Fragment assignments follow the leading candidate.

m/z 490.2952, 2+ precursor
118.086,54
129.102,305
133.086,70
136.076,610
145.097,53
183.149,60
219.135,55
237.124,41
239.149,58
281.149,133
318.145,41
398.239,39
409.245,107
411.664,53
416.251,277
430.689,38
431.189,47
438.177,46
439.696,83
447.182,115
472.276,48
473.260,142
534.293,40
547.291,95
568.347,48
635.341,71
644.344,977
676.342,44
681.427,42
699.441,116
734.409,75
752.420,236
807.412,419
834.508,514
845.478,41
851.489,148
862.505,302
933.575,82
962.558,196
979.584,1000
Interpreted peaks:
y1 +V: 118.086
y2 +Y: 281.149
y6: 752.420
y7 +V: 851.489
b6: 699.441
b7 +Y: 862.505
y6-H2O: 734.409
b5-H2O: 568.347
b6-H2O: 681.427
b7-NH3: 845.478
a7: 834.508
prec: 979.584
int TKEL: 472.276
int KELY: 534.293
imm(Y): 136.076
Sequences that fit:
* KVTKELYV - firm
Modified residues: none
Theoretical neutral mass: 978.5750 Da
Mass error: +0.9 ppm
Intensity explained: 49%
Backbone bonds with an ion: 4 of 7
Protein match: Transcriptional regulator ATRX (ATRX, P46100)
Residues: 581-588
Neutral mass: 978.576 Da

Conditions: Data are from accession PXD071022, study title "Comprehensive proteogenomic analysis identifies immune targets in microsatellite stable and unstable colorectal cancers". Organism: Homo sapiens. The experiment did not involve protease digestion of the sample. Instrument of acquisition: Orbitrap Ascend.